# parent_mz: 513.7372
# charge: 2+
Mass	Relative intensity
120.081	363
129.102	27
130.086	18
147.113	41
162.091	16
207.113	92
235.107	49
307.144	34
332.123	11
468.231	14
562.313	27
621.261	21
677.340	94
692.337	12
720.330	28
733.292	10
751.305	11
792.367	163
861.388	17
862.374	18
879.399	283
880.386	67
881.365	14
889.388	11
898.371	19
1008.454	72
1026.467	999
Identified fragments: 147.11 (y1) | 307.14 (y2) | 562.31 (y4) | 677.34 (y5) | 792.37 (y6) | 879.40 (y7) | 235.11 (b2) | 621.26 (b5) | 720.33 (b6) | 129.10 (y1-H2O) | 130.09 (y1-NH3) | 861.39 (y7-H2O) | 862.37 (y7-NH3) | 332.12 (b3-H2O) | 207.11 (a2) | 692.34 (a6) | 1026.47 (precursor) | 120.08 (imm F)
Interpretation: FSDDRVC[Carbamidomethyl]K
Estimated confidence: confident, 99%
Alternative assignments: none in contention
Calculated mass: 1025.4600 Da
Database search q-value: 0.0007
Neutral mass: 1025.460 Da
Order not fixed by the main ion series: none

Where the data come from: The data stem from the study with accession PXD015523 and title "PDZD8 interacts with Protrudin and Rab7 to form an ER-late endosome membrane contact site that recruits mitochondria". The analysed material came from Homo sapiens. The digest was prepared with trypsin. The experiment used Q Exactive Plus as its mass spectrometer. Peaks come from MaxQuant's processed lists, in which most multiply charged fragments are given as 1+.